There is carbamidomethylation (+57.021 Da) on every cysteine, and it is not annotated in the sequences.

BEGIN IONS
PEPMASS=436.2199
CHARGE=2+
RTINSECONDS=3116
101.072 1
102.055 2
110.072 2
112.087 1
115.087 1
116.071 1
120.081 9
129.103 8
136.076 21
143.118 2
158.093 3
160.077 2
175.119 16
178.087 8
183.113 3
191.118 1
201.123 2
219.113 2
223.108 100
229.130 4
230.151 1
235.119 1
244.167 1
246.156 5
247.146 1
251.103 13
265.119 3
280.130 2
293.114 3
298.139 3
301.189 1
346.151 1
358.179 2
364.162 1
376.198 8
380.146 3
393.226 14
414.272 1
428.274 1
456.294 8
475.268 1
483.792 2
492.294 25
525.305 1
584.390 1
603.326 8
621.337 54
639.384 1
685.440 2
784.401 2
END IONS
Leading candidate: SYEVFAR
Posterior probability: 99%
Mods: none | Molecular formula: C40H58N10O12 | Calculated monoisotopic mass: 870.4236 Da | Precursor error: +1.9 ppm | Intensity explained: 83% | Neutral mass: 870.425 Da | Residues the ladder does not order: none
Interpreted peaks: 102.055 [immonium E]; 112.087 [immonium R-NH3]; 120.081 [immonium F]; 136.076 [immonium Y]; 158.093 [y1-NH3]; 175.119 [y1]; 191.118 [internal-FA-CO]; 219.113 [internal-FA]; 223.108 [a2]; 229.130 [y2-NH3]; 246.156 [y2]; 247.146 [internal-VF]; 251.103 [b2]; 265.119 [internal-YE-CO]; 293.114 [internal-YE]; 376.198 [y3-NH3]; 380.146 [b3]; 393.226 [y3]; 475.268 [y4-NH3]; 492.294 [y4]; 603.326 [y5-H2O]; 621.337 [y5]; 784.401 [y6]

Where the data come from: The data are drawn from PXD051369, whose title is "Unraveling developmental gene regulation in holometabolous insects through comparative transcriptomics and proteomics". The material is from Bombyx mori. Experimental condition: material: whole animal; time: pupa, day 3 post-pupation; stage: pupa. Digestion of the proteins employed trypsin. The spectra come from Orbitrap Exploris 480, and fragmentation was by HCD.